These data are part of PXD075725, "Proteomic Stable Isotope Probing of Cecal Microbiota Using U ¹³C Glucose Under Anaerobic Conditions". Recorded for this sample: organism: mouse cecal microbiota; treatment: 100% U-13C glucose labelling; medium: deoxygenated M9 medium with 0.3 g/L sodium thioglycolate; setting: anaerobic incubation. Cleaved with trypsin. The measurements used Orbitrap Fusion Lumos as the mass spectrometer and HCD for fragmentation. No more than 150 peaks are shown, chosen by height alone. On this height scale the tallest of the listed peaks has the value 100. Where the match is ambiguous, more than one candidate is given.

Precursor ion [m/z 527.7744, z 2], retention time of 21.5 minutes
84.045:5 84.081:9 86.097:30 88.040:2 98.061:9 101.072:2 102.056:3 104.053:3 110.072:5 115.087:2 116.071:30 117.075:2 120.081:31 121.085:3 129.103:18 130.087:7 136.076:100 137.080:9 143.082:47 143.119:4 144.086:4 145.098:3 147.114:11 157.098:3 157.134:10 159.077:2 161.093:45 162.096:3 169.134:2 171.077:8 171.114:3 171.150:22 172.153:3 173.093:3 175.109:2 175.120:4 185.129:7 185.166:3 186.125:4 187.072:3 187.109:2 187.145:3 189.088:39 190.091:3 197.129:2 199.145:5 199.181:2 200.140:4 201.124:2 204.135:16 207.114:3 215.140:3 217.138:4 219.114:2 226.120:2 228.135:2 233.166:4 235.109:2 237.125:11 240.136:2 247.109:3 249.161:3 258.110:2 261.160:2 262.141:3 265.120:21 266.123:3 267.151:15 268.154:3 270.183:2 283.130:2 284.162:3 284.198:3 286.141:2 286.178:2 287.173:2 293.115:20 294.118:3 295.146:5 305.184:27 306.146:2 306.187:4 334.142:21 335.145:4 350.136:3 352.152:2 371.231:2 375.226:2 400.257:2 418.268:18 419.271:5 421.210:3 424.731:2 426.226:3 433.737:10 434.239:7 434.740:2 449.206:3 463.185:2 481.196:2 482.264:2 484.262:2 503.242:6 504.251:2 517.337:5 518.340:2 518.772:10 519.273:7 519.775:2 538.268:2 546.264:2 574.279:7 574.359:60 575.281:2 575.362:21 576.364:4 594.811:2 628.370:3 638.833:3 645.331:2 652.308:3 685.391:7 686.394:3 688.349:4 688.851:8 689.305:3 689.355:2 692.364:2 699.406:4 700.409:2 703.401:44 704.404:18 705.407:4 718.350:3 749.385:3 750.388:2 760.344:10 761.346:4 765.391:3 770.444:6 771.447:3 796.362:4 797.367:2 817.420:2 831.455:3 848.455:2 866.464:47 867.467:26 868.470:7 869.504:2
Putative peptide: STYEGVLTGK 99%
Precursor error: +0.0 ppm
Bond coverage: 9 of 9
Explained peaks: 84.045 imm E-18; 84.081 imm K-17; 86.097 imm L/I; 102.056 imm E; 129.103 y1-18; 130.087 y1-17; 136.076 imm Y; 137.080 imm Y iso1; 147.114 y1; 157.098 internal-GV; 159.077 internal-TG; 161.093 a2; 162.096 a2 iso1; 171.077 b2-18; 186.125 y2-18; 187.072 internal-EG; 187.109 y2-17; 187.145 internal-LT-28; 189.088 b2; 190.091 b2 iso1; 197.129 internal-LT-18; 204.135 y2; 215.140 internal-LT; 237.125 internal-TY-28; 247.109 internal-TY-18; 265.120 internal-TY; 266.123 internal-TY iso1; 270.183 internal-GVL; 286.141 internal-EGV; 287.173 y3-18; 293.115 internal-YE; 294.118 internal-YE iso1; 305.184 y3; 306.187 y3 iso1; 334.142 b3-18; 335.145 b3-18 iso1; 350.136 internal-YEG; 352.152 b3; 371.231 internal-GVLT; 400.257 y4-18; 418.268 y4; 419.271 y4 iso1; 424.731 y8-18(2+); 433.737 y8(2+); 434.239 y8(2+) iso1; 434.740 y8(2+) iso2; 449.206 internal-YEGV; 463.185 b4-18; 481.196 b4; 484.262 y9(2+); 517.337 y5; 518.340 y5 iso1; 518.772 precursor-18(2+); 519.273 precursor-18(2+) iso1; 519.775 precursor-18(2+) iso2; 574.359 y6; 575.362 y6 iso1; 576.364 y6 iso2; 685.391 y7-18; 686.394 y7-18 iso1; 703.401 y7; 704.404 y7 iso1; 705.407 y7 iso2; 848.455 y8-18; 866.464 y8; 867.467 y8 iso1; 868.470 y8 iso2